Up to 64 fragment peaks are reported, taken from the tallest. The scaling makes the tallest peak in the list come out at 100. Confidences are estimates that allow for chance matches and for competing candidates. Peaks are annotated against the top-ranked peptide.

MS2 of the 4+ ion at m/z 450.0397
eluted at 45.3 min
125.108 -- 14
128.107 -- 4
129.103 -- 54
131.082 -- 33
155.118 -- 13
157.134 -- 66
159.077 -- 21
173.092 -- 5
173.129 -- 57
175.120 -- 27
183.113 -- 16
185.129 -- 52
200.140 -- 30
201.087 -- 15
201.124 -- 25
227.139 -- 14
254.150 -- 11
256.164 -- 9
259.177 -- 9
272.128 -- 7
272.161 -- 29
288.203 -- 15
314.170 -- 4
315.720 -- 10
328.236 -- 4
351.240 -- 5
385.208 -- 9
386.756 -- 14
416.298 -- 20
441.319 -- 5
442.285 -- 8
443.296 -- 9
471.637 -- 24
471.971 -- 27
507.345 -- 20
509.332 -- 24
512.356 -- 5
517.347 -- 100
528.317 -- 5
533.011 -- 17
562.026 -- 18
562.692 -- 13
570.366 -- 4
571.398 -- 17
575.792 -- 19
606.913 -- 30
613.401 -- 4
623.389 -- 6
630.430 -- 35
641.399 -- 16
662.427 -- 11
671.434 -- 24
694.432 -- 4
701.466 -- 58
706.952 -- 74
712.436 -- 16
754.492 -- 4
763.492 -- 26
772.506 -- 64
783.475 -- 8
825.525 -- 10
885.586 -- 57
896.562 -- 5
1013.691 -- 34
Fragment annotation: [(175.120, "y1 +R"), (288.203, "y2 +L"), (416.298, "y3 +K"), (517.347, "y4 +T"), (259.177, "y4++"), (630.430, "y5 +I"), (315.720, "y5++"), (701.466, "y6 +A"), (351.240, "y6++"), (772.506, "y7 +A"), (386.756, "y7++"), (885.586, "y8 +L"), (443.296, "y8++"), (1013.691, "y9 +K"), (507.345, "y9++"), (571.398, "y10++ +K"), (606.913, "y11++ +A"), (671.434, "y12++ +E"), (706.952, "y13++ +A"), (471.637, "y13+++"), (763.492, "y14++ +L"), (509.332, "y14+++"), (533.011, "y15+++ +A"), (562.026, "y16+++ +S"), (201.124, "b2 +LS"), (272.161, "b3 +A"), (200.140, "y3-NH3++"), (613.401, "y5-NH3"), (754.492, "y7-H2O"), (662.427, "y12-H2O++"), (183.113, "b2-H2O"), (254.150, "b3-H2O"), (173.129, "a2"), (131.082, "internal-SA-CO"), (157.134, "internal-AL-CO"), (159.077, "internal-SA"), (173.092, "internal-AE-CO"), (185.129, "internal-AL"), (201.087, "internal-AE"), (256.164, "internal-ALA"), (314.170, "internal-LAE"), (328.236, "internal-AKK"), (385.208, "internal-ALAE"), (441.319, "internal-AKKL"), (471.971, "y13+++ isotope")]
Top candidate: LSALAEAKKLAAITKLR
Confidence in the match: 99%
Modifications: none; Theoretical neutral mass: 1796.1248 Da; Share of listed intensity explained: 84%; Bonds covered: 16 of 16; Taxon: Homo sapiens; Precursor neutral mass: 1796.130 Da

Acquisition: The sample under study is from Homo sapiens. Protein digestion was performed with trypsin. Tandem mass spectra were obtained by HCD.